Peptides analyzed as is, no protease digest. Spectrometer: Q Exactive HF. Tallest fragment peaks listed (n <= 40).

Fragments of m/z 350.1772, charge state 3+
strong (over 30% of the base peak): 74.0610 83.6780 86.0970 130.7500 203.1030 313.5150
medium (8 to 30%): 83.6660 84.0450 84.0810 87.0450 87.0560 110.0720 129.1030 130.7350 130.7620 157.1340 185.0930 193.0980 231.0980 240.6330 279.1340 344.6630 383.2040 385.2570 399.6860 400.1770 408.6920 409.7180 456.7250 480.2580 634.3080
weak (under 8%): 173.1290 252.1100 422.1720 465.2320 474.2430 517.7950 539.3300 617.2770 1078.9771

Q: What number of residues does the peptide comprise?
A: Peptide length = 9 residues.

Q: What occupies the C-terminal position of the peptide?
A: L/I, that is, leucine or isoleucine.

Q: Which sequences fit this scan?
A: TEALNHHNL
Confidence: 99%

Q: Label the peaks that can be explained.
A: y3 +HNL 383.2040 | y5 +NH 634.3080 | y7++ +AL 409.7180 | y8++ +E 474.2430 | b2 +TE 231.0980 | y5-NH3 617.2770 | y8-H2O++ 465.2320 | a1 74.0610 | a2 203.1030 | E-H2O immonium 84.0450 | L/I immonium 86.0970 | N immonium 87.0560 | H immonium 110.0720

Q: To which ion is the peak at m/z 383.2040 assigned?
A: The identity of the m/z 383.2040 peak is y3: the last 3 residues (HNL), charge 1+.

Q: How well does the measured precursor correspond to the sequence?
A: Expected m/z 350.1772; deviation 0.0 ppm.